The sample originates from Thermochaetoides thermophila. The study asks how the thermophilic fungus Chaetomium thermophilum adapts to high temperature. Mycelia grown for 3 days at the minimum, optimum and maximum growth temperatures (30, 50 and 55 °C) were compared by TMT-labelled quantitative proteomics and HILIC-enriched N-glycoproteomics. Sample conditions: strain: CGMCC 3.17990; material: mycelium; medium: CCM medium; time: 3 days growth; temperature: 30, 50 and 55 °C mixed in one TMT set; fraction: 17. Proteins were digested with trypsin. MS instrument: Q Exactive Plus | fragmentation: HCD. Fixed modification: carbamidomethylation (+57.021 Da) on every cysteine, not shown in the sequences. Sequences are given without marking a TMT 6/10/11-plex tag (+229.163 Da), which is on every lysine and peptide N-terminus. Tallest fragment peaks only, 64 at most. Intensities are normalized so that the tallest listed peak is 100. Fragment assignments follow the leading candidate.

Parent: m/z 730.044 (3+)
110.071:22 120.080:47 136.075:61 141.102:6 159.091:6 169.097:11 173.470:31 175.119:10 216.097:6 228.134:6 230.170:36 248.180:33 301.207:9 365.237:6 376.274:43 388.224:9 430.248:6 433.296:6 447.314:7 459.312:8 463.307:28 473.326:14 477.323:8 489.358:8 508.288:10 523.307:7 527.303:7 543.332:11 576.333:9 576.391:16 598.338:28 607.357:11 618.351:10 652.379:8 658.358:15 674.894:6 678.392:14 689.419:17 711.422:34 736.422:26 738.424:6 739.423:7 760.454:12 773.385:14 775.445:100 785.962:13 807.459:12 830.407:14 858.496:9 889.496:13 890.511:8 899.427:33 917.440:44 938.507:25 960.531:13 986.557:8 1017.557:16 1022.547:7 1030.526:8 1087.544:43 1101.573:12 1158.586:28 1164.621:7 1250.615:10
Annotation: 175.119 = y(1) +R; 508.288 = y(4) +SVF; 607.357 = y(5) +V; 678.392 = y(6) +A; 775.445 = y(7) +P; 388.224 = y(7)^2; 938.507 = y(8) +Y; 1101.573 = y(9) +Y; 1158.586 = y(10) +G; 430.248 = b(2) +EA; 543.332 = b(3) +L; 658.358 = b(4) +D; 773.385 = b(5) +D; 830.407 = b(6) +G; 917.440 = b(7) +S; 1030.526 = b(8) +L; 1087.544 = b(9) +G; 1250.615 = b(10) +Y; 899.427 = b(7)-H2O; 141.102 = int PA-CO; 169.097 = int PA; 120.080 = imm. F; 136.075 = imm. Y; 230.170 = whole tag
Matches:
- EALDDGSLGYYPAVSVFR 0.98
Modifications: only the fixed ones
Share of listed intensity explained: 52%
Bonds covered: 14 of 17
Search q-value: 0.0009
From protein: B30.2/SPRY domain-containing protein (CTHT_0038150, G0S8A7)
Residues: 434-451
Taxon: Chaetomium thermophilum
Order not fixed by the main ion series: E1-A2, S15-F17